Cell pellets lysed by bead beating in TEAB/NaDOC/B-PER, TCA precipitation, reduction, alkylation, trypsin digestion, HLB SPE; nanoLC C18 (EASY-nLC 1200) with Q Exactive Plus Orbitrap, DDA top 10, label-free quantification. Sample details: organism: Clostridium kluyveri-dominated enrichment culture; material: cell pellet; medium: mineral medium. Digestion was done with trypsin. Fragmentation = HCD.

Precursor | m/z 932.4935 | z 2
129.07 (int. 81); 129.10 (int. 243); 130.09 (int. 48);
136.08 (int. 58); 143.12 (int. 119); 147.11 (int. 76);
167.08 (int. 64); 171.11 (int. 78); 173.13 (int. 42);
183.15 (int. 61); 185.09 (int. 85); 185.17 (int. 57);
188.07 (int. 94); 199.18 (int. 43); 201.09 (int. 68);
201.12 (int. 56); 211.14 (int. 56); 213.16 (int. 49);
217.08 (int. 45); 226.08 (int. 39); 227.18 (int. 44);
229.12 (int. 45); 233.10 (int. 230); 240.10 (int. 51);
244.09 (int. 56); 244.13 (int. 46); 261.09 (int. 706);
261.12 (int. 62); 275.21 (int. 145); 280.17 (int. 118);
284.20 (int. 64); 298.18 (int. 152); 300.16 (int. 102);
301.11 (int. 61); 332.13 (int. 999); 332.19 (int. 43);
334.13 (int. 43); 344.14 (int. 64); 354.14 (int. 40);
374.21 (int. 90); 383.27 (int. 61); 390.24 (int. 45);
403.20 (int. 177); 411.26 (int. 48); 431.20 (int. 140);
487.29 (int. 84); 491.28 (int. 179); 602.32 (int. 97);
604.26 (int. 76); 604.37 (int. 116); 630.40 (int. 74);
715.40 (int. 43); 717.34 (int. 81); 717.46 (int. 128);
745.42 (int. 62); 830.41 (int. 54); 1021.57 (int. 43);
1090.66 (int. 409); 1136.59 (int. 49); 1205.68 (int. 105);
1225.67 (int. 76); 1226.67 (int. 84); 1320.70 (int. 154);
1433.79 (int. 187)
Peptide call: MEAVLDDPYILITDKK
Confidence: 0.99
Other possibilities: none close
Modified residues: none
Chemical formula: C84H138N18O27S
Calculated monoisotopic mass: 1862.9700 Da
Precursor error: +1.3 ppm
Share of listed intensity explained: 73%
Cleavages seen: 12 of 15
Explained peaks: 147.11 y1+ +K | 275.21 y2+ +K | 390.24 y3+ +D | 491.28 y4+ +T | 604.37 y5+ +I | 717.46 y6+ +L | 1090.66 y9+ +PYI | 1205.68 y10+ +D | 1320.70 y11+ +D | 1433.79 y12+ +L | 261.09 b2+ +ME | 332.13 b3+ +A | 431.20 b4+ +V | 129.10 y1-H2O+ | 130.09 y1-NH3+ | 233.10 a2+ | 403.20 a4+ | 143.12 AV-CO internal | 171.11 AV internal | 185.17 VL-CO internal | 199.18 IL-CO internal | 201.09 EA internal | 201.12 LD-CO internal | 213.16 VL internal | 217.08 TD internal | 227.18 IL internal | 229.12 LD internal | 244.13 DK internal | 261.12 PY internal | 284.20 AVL internal | 300.16 EAV internal | 344.14 LDD internal | 374.21 PYI internal | 487.29 PYIL internal | 136.08 Y immonium